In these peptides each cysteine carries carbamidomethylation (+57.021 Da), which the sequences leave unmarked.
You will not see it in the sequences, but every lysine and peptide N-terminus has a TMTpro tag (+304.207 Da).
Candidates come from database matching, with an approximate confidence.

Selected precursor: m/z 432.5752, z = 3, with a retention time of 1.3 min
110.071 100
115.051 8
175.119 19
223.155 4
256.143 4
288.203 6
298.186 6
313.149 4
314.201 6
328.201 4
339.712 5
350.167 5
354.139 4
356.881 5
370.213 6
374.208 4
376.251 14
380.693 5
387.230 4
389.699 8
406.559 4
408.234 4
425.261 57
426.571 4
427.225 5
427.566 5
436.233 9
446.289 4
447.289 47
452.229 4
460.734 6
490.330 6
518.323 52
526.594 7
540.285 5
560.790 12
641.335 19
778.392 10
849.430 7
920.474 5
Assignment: AAAHTDHLR
Confidence: 99%
PTMs: only the fixed ones; Formula: C49[13C]7H91N17[15N]2O16; Error: -2.2 ppm; Cleavages seen: 8 of 8; Source protein: MICOS complex subunit MIC60 (IMMT, Q16891); Position in protein: 487-495; Taxon: Homo sapiens; Order taken from the database: none
Peak assignments:
110.071 imm. H
425.261 y_3
518.323 b_3
447.289 b_2
175.119 y_1
641.335 y_5
376.251 b_1
778.392 y_6
436.233 b_6^2
389.699 y_6^2
849.430 y_7
490.330 a_3
288.203 y_2
460.734 y_8^2
920.474 y_8
540.285 y_4
380.693 y_6-H2O^2
427.225 b_6-H2O^2
426.571 precursor-H2O^3
354.139 int. HTD
452.229 y_8-NH3^2
328.201 b_4^2
408.234 y_3-NH3

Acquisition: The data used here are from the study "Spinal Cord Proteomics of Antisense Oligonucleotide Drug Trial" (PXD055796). Source species: Homo sapiens. Recorded for this sample: run type: fraction series; material: spinal cord tissue; extract: high-pH reversed-phase peptide fraction; fraction: 54. Proteolysis was carried out with trypsin. The spectra come from Orbitrap Astral, and fragmentation was by HCD.